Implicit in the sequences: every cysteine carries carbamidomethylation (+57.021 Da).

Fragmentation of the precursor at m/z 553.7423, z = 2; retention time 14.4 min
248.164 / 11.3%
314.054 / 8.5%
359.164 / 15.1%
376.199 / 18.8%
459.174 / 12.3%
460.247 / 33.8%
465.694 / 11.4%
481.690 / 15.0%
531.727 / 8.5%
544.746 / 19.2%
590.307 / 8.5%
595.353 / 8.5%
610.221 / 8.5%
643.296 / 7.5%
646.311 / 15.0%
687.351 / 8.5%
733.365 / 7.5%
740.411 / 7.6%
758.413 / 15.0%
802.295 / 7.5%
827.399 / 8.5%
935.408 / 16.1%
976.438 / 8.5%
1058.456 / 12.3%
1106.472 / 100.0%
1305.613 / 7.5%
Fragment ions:
  248.164 y2 +TK
  460.247 y4 +PD
  733.365 y6 +SW
  935.408 y8 +SD
  544.746 p-H2O++
Best hit: GNSDSWPDTK [firm, 99%]
Mods: none | Formula: C46H67N13O19 | Calculated mass: 1105.4676 Da | Intensity explained: 22% | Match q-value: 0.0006 | Measured neutral mass: 1105.470 Da

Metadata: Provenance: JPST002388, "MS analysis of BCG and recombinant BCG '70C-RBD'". Recorded for this sample: organism: Mycobacterium bovis BCG; medium: Sauton medium; extract: SDS-PAGE gel band, in-gel trypsin digest. Protease used: trypsin. Data were collected on TripleTOF 5600.